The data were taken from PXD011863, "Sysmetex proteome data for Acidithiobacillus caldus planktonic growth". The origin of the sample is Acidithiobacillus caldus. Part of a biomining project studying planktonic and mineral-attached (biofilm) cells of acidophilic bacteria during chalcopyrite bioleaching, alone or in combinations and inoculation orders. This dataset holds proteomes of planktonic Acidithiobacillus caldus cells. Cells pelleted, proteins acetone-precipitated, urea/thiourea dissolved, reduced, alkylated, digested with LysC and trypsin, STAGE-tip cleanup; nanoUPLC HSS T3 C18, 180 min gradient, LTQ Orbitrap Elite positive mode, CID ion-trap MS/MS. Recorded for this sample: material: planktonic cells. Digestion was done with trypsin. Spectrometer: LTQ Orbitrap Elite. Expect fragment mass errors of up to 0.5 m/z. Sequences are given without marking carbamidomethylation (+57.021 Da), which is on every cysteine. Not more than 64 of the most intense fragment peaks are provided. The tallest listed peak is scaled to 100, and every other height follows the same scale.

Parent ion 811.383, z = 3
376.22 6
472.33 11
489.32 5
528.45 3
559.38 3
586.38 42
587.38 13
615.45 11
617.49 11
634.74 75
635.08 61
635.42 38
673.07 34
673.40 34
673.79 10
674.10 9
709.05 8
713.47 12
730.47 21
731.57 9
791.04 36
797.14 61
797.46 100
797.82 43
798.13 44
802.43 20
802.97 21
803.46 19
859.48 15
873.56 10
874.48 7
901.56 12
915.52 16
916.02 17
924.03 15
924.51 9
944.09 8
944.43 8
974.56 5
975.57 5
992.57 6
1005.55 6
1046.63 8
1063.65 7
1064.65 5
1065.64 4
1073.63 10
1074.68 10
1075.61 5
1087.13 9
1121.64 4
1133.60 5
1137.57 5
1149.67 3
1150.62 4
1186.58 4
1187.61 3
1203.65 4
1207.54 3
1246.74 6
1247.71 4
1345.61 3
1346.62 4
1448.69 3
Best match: [Carbamyl]-VTGDDWSRNERVTGTEGPWAR 30%
Observed mass: 2431.127 Da
Explained peaks:
376.22 6 none
472.33 11 none
489.32 5 none
528.45 3 none
559.38 3 none
586.38 42 y5
587.38 13 y5 13C
615.45 11 y11^2
617.49 11 none
634.74 75 y16^3
635.08 61 none
635.42 38 b17^3
673.07 34 y17^3
673.40 34 none
673.79 10 none
674.10 9 none
709.05 8 none
713.47 12 none
730.47 21 none
731.57 9 none
791.04 36 none
797.14 61 none
797.46 100 none
797.82 43 none
798.13 44 none
802.43 20 none
802.97 21 none
803.46 19 none
859.48 15 b15^2
873.56 10 y8
874.48 7 none
901.56 12 none
915.52 16 none
916.02 17 none
924.03 15 b16^2
924.51 9 none
944.09 8 none
944.43 8 none
974.56 5 y9
975.57 5 none
992.57 6 none
1005.55 6 none
1046.63 8 none
1063.65 7 none
1064.65 5 none
1065.64 4 none
1073.63 10 y10
1074.68 10 none
1075.61 5 none
1087.13 9 none
1121.64 4 none
1133.60 5 none
1137.57 5 none
1149.67 3 none
1150.62 4 none
1186.58 4 none
1187.61 3 none
1203.65 4 b10
1207.54 3 none
1246.74 6 none
1247.71 4 none
1345.61 3 none
1346.62 4 none
1448.69 3 none